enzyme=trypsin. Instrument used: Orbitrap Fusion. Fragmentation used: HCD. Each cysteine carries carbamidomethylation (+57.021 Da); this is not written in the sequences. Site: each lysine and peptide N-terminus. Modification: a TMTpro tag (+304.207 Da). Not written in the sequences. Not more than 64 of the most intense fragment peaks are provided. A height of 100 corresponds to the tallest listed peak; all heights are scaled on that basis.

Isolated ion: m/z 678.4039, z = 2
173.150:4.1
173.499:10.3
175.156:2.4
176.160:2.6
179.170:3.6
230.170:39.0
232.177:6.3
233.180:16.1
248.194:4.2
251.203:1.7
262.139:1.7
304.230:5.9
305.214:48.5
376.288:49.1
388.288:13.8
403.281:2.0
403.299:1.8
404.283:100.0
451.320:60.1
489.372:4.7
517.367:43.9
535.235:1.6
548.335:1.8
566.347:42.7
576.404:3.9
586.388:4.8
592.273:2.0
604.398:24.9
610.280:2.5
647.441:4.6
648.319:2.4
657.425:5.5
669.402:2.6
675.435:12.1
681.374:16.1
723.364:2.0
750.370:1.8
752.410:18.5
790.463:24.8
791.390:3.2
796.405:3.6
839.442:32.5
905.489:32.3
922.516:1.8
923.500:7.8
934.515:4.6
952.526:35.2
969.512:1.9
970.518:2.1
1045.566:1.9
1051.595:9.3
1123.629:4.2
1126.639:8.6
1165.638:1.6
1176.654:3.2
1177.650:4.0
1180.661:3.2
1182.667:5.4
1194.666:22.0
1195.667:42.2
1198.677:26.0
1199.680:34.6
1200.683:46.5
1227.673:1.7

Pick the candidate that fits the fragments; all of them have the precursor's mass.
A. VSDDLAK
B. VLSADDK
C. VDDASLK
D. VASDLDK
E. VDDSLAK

Choice B, VLSADDK. Matched b and y ions stand at 4 for A, 12 for B, 4 for C, 6 for D and 4 for E.

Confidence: very strong, 99%
Assignments:
305.214: tag ion
376.288: a1
404.283: b1
451.320: y1
489.372: a2
517.367: b2
548.335: y2-H2O
566.347: y2
576.404: a3
586.388: b3-H2O
604.398: b3
647.441: a4
657.425: b4-H2O
669.402: parent-H2O^2+
675.435: b4
681.374: y3
752.410: y4
790.463: b5
839.442: y5
905.489: b6
934.515: y6-H2O
952.526: y6